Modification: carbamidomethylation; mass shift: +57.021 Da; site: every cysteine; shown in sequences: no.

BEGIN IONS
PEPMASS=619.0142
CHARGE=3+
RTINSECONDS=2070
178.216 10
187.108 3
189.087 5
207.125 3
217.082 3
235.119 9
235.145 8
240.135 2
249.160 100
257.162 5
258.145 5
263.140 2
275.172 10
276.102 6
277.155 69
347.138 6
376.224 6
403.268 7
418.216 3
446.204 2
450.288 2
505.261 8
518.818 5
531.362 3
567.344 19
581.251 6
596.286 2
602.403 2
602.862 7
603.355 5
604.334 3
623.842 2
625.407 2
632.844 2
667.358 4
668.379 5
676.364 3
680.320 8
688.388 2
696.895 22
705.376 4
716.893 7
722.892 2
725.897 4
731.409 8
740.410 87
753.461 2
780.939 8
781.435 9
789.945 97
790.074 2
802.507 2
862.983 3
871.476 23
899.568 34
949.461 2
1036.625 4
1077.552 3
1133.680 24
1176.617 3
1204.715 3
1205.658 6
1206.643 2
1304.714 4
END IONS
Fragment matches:
187.11  int(VS)
207.13  int(PH-CO)
235.12  int(PH)
235.15  int(YV-CO)
249.16  a2
257.16  y2-H2O
258.15  y2-NH3
263.14  int(YV)
275.17  y2
276.10  int(SGM)
277.16  b2
347.14  int(SGMA)
376.22  b3
403.27  y3
450.29  y8++
518.82  y9++
531.36  y4
567.34  y10++
602.40  y5
602.86  y11++
625.41  int(PSLAKK)
668.38  y12++
696.90  y13++
731.41  y14-H2O++
740.41  y14++
780.94  y15-H2O++
781.44  y15-NH3++
789.95  y15++
871.48  y16++
899.57  y8
1036.63  y9
1133.68  y10
1204.72  y11
Candidate peptides: {"IYVSGMAPHPSLAKKQK": "99%"}
Mods: none; Chemical formula: C84H139N23O22S; Calculated monoisotopic mass: 1854.0186 Da; Precursor error: +1.2 ppm; Matched intensity: 84%; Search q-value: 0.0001; Observed mass: 1854.021 Da; Order not shown by the fragments: P10-L12, Q16-K17

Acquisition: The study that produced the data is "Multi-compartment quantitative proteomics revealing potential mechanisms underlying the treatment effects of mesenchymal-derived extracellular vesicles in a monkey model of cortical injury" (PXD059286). The analysed material came from Macaca mulatta. Protease for the digest: trypsin. Instrument: Orbitrap Fusion Lumos, HCD.